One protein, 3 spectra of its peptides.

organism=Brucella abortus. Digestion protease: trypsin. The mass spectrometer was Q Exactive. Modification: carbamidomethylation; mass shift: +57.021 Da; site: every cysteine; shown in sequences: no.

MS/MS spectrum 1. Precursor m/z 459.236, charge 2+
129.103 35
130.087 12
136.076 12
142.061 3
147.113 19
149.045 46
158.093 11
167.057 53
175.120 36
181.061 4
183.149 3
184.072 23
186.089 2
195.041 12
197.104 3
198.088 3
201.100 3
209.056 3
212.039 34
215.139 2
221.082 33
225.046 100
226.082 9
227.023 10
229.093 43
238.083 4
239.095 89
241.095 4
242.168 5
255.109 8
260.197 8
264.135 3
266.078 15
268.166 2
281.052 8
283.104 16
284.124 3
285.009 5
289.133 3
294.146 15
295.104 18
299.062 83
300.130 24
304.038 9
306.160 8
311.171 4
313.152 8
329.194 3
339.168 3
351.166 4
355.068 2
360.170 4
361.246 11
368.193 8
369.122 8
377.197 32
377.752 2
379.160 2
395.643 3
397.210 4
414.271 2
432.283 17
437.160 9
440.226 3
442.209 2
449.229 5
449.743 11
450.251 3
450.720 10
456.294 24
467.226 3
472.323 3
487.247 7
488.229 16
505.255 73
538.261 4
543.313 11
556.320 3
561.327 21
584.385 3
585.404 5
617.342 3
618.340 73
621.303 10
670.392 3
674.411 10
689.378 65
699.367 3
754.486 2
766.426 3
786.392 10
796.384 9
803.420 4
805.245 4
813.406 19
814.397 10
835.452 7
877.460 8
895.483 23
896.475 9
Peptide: NNALQAMR
How sure: almost certain, 99%
Next best: none
Annotated peaks:
m/z 618.340: y5
m/z 505.255: y4
m/z 689.378: y6
m/z 229.093: b2
m/z 175.120: y1
m/z 377.197: y3
m/z 300.130: b3
m/z 488.229: y4-17
m/z 283.104: b3-17
m/z 158.093: y1-17
m/z 450.720: precursor-17^2+
m/z 786.392: y7-17
m/z 306.160: y2
m/z 487.247: y4-18
m/z 803.420: y7
m/z 360.170: y3-17
m/z 289.133: y2-17
m/z 201.100: a2
Likely interfering peptide: QNIEATIK/2 at m/z 458.76, with y1 147.113, y2 260.197, y3 361.246, y4 432.283, y5 561.327, y6 674.411

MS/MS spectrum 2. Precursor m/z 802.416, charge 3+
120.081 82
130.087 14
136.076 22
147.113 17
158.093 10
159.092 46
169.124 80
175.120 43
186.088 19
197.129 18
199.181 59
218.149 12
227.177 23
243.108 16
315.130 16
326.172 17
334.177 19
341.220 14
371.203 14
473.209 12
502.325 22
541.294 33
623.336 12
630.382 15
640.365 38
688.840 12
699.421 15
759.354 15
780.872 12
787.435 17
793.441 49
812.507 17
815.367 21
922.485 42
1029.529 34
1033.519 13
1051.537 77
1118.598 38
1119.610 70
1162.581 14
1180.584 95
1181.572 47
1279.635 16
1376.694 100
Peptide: ILNAEVFNQPVEEEYQELLK
How sure: almost certain, 99%
Next best: none
Annotated peaks:
m/z 1376.694: y11
m/z 1180.584: y9
m/z 120.081: F immonium
m/z 1051.537: y8
m/z 199.181: a2
m/z 793.441: y6
m/z 922.485: y7
m/z 640.365: b6
m/z 1029.529: b9
m/z 541.294: b5
m/z 227.177: b2
m/z 136.076: Y immonium
m/z 502.325: y4
m/z 186.088: internal NA
m/z 197.129: internal PV
m/z 326.172: internal PVE
m/z 147.113: y1
m/z 787.435: b7
m/z 315.130: internal NAE
m/z 243.108: internal NQ
m/z 1279.635: y10
m/z 630.382: y5
m/z 1162.581: y9-18
m/z 341.220: b3
m/z 130.087: y1-17
m/z 1033.519: y8-18
m/z 688.840: y11^2+
m/z 623.336: b6-17
m/z 158.093: internal NA-28

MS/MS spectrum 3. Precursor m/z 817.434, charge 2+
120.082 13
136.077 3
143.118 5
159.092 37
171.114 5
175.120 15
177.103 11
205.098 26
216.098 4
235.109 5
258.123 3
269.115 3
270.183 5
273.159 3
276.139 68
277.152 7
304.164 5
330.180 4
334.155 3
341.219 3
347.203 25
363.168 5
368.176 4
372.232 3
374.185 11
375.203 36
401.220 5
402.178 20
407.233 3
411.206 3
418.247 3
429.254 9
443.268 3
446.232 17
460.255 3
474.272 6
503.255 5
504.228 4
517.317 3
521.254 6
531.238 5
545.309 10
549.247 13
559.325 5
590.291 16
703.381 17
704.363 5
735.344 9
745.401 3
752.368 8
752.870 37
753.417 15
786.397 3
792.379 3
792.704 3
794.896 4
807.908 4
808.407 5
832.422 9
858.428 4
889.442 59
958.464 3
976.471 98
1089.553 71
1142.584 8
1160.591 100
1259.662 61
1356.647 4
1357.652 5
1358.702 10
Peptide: GFAVVALSGELSQAER
How sure: almost certain, 99%
Next best: none
Annotated peaks:
m/z 1160.591: y11
m/z 976.471: y9
m/z 1089.553: y10
m/z 276.139: b3
m/z 1259.662: b13
m/z 889.442: y8
m/z 375.203: b4
m/z 205.098: b2
m/z 703.381: y6
m/z 590.291: y5
m/z 175.120: y1
m/z 120.082: F immonium
m/z 177.103: a2
m/z 545.309: b6
m/z 832.422: y7
m/z 1142.584: y11-18
m/z 474.272: b5
m/z 503.255: y4
m/z 171.114: internal AV
m/z 304.164: y2
m/z 270.183: internal AVV
m/z 143.118: internal AV-28
m/z 216.098: internal SQ
m/z 517.317: a6
m/z 958.464: y9-18
m/z 258.123: b3-18
m/z 341.219: internal AVVA

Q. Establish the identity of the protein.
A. ATP-dependent RNA helicase, DEAD/DEAH box family (BruAb1_0121, Q57FP7).

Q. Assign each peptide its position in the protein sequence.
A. GFAVVALSGELSQAER (268-283), NNALQAMR (284-291), ILNAEVFNQPVEEEYQELLK (386-405).

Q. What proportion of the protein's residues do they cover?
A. Coverage: 44 of 626 residues, 7%.